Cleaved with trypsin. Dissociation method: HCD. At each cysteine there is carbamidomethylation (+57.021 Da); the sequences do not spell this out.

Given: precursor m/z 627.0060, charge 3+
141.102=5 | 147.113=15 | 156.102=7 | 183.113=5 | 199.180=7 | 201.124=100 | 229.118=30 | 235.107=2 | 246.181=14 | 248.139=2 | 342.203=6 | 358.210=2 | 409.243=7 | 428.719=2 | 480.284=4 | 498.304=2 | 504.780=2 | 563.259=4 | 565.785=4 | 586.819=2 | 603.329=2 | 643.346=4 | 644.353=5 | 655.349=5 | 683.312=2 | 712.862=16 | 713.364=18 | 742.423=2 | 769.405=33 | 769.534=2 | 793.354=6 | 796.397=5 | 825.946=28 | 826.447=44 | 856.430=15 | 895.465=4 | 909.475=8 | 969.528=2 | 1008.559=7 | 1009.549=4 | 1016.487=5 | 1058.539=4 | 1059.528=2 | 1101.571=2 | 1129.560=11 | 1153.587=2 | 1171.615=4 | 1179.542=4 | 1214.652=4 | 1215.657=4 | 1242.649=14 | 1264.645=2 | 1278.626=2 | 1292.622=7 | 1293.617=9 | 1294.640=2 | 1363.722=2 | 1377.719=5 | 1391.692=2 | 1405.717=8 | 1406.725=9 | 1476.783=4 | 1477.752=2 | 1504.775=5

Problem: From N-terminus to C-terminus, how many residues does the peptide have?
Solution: 16 residues in total.

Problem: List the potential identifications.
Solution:
1) DIIIDRPQADVYAYVK	99%

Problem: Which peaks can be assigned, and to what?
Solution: {"y1": 147.113, "a2": 201.124, "b2": 229.118, "int(YA)": 235.107, "y2": 246.181, "b3": 342.203, "y3": 409.243, "y4": 480.284, "int(IIDR)": 498.304, "y5": 643.346, "y11^2+": 655.349, "y12^2+": 712.862, "y12^2+ M+1": 713.364, "y13^2+": 769.405, "y14^2+": 825.946, "y14^2+ M+1": 826.447, "y10": 1153.587}